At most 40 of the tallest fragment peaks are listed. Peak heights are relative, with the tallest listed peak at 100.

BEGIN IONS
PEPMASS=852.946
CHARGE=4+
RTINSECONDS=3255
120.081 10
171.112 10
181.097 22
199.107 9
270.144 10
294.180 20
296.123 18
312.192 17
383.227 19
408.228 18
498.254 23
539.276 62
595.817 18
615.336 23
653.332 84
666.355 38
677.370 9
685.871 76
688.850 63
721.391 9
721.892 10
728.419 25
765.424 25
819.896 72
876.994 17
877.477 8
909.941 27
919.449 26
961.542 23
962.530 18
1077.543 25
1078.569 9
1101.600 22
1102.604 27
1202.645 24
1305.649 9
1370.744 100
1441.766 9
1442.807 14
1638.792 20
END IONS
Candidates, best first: {"[Gln->pyro-Glu]-QRPIHLSFDIDAFDPTLAPATGTPVVGGLTYR": 0.90}
Mods: cyclisation to pyroglutamate on the N-terminus | Calculated monoisotopic mass: 3407.7514 Da | Intensity explained: 88% | Cleavages seen: 11 of 31 | Residues whose order the peaks leave open: Q1-H5, F8-D9, F13-D14, P15-T23, P24-V25, G27-R32
Annotated peaks: y6 666.355, y7 765.424, y9 961.542, b5 615.336, b6 728.419, b7(2+) 408.228, b9 1077.543, b9(2+) 539.276, b10(2+) 595.817, b11 1305.649, b11(2+) 653.332, b12(2+) 688.850, b14 1638.792, b14(2+) 819.896, y11-H2O 1101.600, y12-H2O 1202.645, y14-H2O 1370.744, y14-H2O(2+) 685.871, y15-H2O 1441.766, y15-H2O(2+) 721.391, y18-NH3(2+) 877.477, b16-H2O(2+) 909.941, internal-GL 171.112, internal-PT-H2O 181.097, internal-PT 199.107, internal-PAT 270.144, internal-PTL-H2O 294.180, internal-PTL 312.192, internal-PTLA 383.227, imm F 120.081, y15-H2O(2+)+i 721.892, y11-H2O+i 1102.604

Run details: Sample organism: Homo sapiens. Proteins were cut into peptides with trypsin. MS2 fragmentation method: HCD.